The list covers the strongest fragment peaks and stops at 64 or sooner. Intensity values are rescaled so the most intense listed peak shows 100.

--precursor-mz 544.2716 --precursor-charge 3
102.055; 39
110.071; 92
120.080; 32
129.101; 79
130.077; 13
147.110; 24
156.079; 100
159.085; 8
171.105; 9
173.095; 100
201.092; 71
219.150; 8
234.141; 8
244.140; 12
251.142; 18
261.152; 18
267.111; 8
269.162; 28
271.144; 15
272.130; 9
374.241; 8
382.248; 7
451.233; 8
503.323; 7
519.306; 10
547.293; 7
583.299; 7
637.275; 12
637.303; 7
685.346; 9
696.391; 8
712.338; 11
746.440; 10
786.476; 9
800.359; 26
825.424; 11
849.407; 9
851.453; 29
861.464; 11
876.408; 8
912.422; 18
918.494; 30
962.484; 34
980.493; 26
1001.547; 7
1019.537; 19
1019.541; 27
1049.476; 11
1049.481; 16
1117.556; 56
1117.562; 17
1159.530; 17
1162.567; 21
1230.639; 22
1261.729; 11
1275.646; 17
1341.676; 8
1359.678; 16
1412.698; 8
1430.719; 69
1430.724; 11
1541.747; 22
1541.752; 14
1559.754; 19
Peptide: AEAEIHEGFQHLLH
Est. probability: 99%
Modifications: none
Monoisotopic mass: 1629.7900 Da
Precursor mass error: +1.8 ppm
Explained intensity: 51%
Measured neutral mass: 1629.793 Da
Cleavage: one end was not made by the enzyme
Order taken from the database: G8-Q10
Ions assigned: 156.08 is y1; 269.16 is y2; 382.25 is y3; 519.31 is y4; 851.45 is y7; 980.49 is y8; 1117.56 is y9; 1230.64 is y10; 1359.68 is y11; 1430.72 is y12; 1559.75 is y13; 962.48 is y8-H2O; 1341.68 is y11-H2O; 1412.70 is y12-H2O; 1541.75 is y13-H2O; 173.10 is a2; 267.11 is internal-HE; 451.23 is internal-AEIH; 102.06 is imm E; 110.07 is imm H; 120.08 is imm F

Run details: enzyme=trypsin.